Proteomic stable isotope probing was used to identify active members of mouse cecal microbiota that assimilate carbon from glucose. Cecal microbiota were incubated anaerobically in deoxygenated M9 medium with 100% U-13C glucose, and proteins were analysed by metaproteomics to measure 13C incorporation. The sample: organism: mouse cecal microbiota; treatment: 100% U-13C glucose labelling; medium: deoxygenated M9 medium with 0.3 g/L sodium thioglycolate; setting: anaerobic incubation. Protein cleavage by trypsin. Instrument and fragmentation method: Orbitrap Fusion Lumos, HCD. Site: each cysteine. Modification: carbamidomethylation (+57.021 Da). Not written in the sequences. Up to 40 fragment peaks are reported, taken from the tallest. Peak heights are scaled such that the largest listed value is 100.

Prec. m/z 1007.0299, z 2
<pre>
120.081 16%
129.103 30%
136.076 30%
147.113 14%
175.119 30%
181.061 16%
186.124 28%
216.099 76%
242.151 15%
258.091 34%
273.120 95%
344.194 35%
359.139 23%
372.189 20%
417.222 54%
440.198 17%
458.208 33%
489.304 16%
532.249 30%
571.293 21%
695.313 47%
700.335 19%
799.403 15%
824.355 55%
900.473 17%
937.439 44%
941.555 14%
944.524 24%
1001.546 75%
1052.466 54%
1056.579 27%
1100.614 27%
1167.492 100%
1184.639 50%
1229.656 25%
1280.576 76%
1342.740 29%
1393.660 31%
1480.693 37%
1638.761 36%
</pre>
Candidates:
- NVPCTVIEVGPCVVTQIK (90%)
Molecular formula: C87H149N23O27S2
Calculated mass: 2012.0435 Da
Matched intensity: 20%
Cleavages seen: 8 of 17
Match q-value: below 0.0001
Measured neutral mass: 2012.045 Da
Matched peaks: y1 at 147.11; y4 at 489.30; y8 at 944.52; y9 at 1001.55; y10 at 1100.61; y11 at 1229.66; y12 at 1342.74; y16++ at 900.47; y1-H2O at 129.10; a2 at 186.12